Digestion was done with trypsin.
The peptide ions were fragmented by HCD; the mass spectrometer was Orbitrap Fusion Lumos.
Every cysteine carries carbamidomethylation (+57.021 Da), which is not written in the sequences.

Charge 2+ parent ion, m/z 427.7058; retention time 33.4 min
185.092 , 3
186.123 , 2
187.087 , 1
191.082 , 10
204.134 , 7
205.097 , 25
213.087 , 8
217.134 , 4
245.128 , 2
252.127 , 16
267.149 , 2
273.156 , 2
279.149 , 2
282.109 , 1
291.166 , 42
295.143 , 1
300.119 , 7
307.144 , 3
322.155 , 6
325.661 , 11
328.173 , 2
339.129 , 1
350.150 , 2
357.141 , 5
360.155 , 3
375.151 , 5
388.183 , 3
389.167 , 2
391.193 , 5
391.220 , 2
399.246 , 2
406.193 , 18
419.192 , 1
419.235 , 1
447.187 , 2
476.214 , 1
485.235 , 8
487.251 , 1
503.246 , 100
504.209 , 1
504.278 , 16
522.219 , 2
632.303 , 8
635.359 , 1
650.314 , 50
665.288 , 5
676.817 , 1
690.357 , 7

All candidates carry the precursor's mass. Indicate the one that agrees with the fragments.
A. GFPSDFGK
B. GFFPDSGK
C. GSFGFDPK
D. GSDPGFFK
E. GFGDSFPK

The peptide is GFFPDSGK (B). Matched b and y ions per candidate: 5 for A, 8 for B, 0 for C, 1 for D and 3 for E.

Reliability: 99%
Interpreted peaks:
503.246  y5
650.314  y6
291.166  y3
205.097  b2
406.193  y4
252.127  y5++
325.661  y6++
485.235  y5-H2O
632.303  y6-H2O
213.087  PD internal
300.119  PDS internal
204.134  y2
357.141  PDSG internal
217.134  FP-CO internal
388.183  y4-H2O
185.092  PD-CO internal
360.155  FPD internal
245.128  FP internal
267.149  FF-CO internal
447.187  FPDS internal
186.123  y2-H2O
389.167  y4-NH3
273.156  y3-H2O
187.087  b2-H2O
419.192  precursor-NH3++
282.109  PDS-H2O internal
295.143  FF internal